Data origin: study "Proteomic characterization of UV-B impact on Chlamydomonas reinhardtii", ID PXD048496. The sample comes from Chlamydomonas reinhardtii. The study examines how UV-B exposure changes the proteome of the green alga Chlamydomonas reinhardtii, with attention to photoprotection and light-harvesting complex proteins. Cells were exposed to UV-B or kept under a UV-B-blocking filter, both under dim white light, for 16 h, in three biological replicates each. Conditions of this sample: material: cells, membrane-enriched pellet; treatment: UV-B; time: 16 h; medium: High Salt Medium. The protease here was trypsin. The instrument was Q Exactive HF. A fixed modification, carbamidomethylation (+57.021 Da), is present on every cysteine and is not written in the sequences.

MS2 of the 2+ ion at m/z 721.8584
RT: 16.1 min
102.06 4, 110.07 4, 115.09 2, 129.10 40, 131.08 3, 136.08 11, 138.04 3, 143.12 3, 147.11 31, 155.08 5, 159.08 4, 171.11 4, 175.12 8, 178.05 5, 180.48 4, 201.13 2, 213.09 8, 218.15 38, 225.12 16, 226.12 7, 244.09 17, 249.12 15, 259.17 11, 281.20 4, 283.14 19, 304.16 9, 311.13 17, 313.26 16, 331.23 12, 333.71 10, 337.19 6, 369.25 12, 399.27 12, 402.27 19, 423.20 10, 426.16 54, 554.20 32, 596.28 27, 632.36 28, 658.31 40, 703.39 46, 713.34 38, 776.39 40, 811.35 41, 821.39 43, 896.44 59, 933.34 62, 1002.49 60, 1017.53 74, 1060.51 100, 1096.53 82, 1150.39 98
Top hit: (pyro)-QAGADADKATEALAK 99%
Mods: cyclisation to pyroglutamate on the N-terminus
Chemical formula: C60H99N17O24
Calculated mass: 1441.7049 Da
Mass error: -1.8 ppm
Matched intensity: 31%
Bond coverage: 8 of 14
Source protein: RanBD1 domain-containing protein (CHLRE_01g049550v5, A0A2K3E7Z1)
Species: Chlamydomonas reinhardtii
Residues whose order the peaks leave open: Q1-A4, A6-K8, T10-E11
What each peak is: 147.11 y1, 218.15 y2, 331.23 y3, 402.27 y4, 632.36 y6, 703.39 y7, 311.13 b4, 426.16 b5, 811.35 b9, 129.10 y1-18, 155.08 a2, 283.14 a4, 713.34 p-17(2+), 244.09 internal GAD, 102.06 E immonium